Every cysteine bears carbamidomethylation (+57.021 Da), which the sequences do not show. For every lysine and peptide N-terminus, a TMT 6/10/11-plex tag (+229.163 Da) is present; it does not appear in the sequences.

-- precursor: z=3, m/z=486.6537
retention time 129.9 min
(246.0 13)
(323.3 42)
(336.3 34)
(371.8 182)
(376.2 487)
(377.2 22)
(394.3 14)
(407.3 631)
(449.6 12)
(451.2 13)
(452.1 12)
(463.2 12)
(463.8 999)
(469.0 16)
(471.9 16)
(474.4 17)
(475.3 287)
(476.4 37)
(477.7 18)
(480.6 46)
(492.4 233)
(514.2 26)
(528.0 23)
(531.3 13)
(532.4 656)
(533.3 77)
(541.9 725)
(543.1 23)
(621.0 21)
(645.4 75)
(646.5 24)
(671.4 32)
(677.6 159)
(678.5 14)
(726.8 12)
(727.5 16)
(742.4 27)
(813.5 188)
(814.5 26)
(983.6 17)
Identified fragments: 376.2 y1 +K, 475.3 y2 +V, 532.4 y3 +G, 645.4 y4 +L, 323.3 y4^2, 671.4 b4, 336.3 b4^2, 742.4 b5 +A, 371.8 b5^2, 813.5 b6 +A, 407.3 b6^2, 463.8 b7^2 +L, 983.6 b8 +G, 492.4 b8^2, 541.9 b9^2 +V, 514.2 y3-18, 480.6 precursor-18^3, 377.2 y1 isotope, 476.4 y2 isotope, 533.3 y3 isotope, 646.5 y4 isotope, 814.5 b6 isotope
Ranked matches:
#1 TVLQAALGVK [99%]
Mods: only the fixed ones | Calculated mass: 1456.9383 Da | Mass error: +0.7 ppm | Explained intensity: 92% | Bonds covered: 6 of 9 | From protein: Alsin (ALS2, Q96Q42) | Protein's organism: Homo sapiens | Measured neutral mass: 1456.939 Da | Order not fixed by the main ion series: T1-Q4

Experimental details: Sample source (organism): Homo sapiens. Sample conditions: run type: fraction series; strain: Jurkat; material: cells; health: T-cell acute lymphoblastic leukemia cell line; time: 4 hours; tmt channels: vehicle (DMSO) x3, ALV1 1 µM, ALV2 1 µM; fraction: 6. The protein sample was treated with trypsin for digestion. Precursors were fragmented using CID; instrument: Orbitrap Fusion Lumos. Fragments were measured at unit resolution, so match them within 0.5 m/z.